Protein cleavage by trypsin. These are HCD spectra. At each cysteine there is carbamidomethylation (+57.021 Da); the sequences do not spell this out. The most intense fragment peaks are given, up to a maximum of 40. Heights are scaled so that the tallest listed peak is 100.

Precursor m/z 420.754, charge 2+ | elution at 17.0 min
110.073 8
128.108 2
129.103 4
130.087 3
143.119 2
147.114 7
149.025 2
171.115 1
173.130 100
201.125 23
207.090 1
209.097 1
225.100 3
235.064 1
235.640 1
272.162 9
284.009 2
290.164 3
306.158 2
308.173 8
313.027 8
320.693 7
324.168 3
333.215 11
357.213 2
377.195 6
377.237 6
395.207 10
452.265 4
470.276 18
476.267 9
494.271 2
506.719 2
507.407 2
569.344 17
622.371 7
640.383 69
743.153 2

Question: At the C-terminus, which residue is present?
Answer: Lysine [K].

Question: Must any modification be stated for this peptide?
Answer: Negative.

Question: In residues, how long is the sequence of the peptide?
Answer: Residue count: 8.

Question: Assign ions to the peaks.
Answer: 147.114 -> y_1 | 333.215 -> y_3 | 470.276 -> y_4 | 235.640 -> y_4 2+ | 569.344 -> y_5 | 640.383 -> y_6 | 320.693 -> y_6 2+ | 377.237 -> y_7 2+ | 201.125 -> b_2 | 272.162 -> b_3 | 129.103 -> y_1-H2O | 130.087 -> y_1-NH3 | 452.265 -> y_4-H2O | 622.371 -> y_6-H2O | 173.130 -> a_2 | 143.119 -> int. AV-CO | 171.115 -> int. AV | 207.090 -> int. HS-H2O | 225.100 -> int. HS | 306.158 -> int. VHS-H2O | 308.173 -> int. AVH | 324.168 -> int. VHS | 395.207 -> int. AVHS | 110.073 -> H immonium

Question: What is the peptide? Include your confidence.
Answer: SLAVHSVK, probability 99%

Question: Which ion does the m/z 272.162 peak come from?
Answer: The signal at m/z 272.162 corresponds to b_3, namely the first 3 residues (SLA), charge 1+.

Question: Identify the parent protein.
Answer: Putative methyltransferase NSUN7 (NSUN7, Q8NE18), residues 280 to 287.